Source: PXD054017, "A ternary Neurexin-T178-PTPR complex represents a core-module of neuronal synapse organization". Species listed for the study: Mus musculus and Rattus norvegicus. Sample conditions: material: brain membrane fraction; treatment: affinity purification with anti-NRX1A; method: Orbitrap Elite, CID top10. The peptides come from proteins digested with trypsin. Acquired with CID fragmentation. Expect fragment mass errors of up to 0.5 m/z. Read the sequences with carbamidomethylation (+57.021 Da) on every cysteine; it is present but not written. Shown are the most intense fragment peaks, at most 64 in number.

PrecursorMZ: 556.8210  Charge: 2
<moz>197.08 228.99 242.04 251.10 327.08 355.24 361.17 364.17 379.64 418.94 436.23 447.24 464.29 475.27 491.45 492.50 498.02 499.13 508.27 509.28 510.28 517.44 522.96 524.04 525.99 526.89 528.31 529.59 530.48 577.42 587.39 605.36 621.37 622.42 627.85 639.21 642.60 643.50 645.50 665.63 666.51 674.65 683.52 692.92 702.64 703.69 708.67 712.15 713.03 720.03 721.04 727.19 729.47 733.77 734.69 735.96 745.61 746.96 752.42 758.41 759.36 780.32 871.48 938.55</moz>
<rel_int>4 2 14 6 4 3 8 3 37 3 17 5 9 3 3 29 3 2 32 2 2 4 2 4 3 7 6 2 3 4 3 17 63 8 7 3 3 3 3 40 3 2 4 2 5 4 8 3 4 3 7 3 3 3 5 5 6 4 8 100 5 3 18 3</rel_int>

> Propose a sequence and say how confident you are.
GALIHLFWR
Confidence: 99%

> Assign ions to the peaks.
| m/z | ion |
|---|---|
| 242.04 | b3 |
| 355.24 | b4 |
| 361.17 | y2 |
| 379.64 | y5^2 |
| 436.23 | y6^2 |
| 464.29 | a5 |
| 492.50 | y7^2 or b5 |
| 508.27 | y3 |
| 509.28 | y3 iso1 |
| 577.42 | a6 |
| 587.39 | b6-H2O |
| 605.36 | b6 |
| 621.37 | y4 |
| 622.42 | y4 iso1 |
| 752.42 | b7 |
| 758.41 | y5 |
| 759.36 | y5 iso1 |
| 871.48 | y6 |
| 938.55 | b8 |